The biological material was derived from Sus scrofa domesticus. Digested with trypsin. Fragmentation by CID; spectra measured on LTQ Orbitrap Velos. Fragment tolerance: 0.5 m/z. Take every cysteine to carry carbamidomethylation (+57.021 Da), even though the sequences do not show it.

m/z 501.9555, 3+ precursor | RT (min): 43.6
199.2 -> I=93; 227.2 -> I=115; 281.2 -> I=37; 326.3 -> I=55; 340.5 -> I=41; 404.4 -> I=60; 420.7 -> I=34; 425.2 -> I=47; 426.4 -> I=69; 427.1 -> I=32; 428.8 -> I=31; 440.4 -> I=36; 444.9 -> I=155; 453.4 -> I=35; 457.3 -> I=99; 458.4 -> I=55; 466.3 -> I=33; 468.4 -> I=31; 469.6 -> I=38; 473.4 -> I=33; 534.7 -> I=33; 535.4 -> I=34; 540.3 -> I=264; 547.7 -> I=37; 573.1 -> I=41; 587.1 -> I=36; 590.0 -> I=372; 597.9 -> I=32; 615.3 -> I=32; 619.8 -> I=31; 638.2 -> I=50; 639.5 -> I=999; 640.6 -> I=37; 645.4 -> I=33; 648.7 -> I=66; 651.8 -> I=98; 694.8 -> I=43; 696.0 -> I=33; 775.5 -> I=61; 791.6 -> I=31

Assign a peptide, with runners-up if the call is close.
LLVVSSKPYLGDGR, probability 0.99

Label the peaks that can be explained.
a2 199.2
b2 227.2
b3 326.3
b4 425.2
y8²⁺ 453.4
y10²⁺ 540.3
y11²⁺ 590.0
y12²⁺ 639.5

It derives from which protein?
Maestro heat like repeat family member 1 (A0A4X1UPW3), residues 727 to 740 (other genes whose proteins hold it: 13).

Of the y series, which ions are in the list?
y8, y10, y11 and y12.

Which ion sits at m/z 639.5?
That's y12²⁺ at m/z 639.5, in other words the last 12 residues (VVSSKPYLGDGR), charge 2+.

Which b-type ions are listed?
b2, b3 and b4.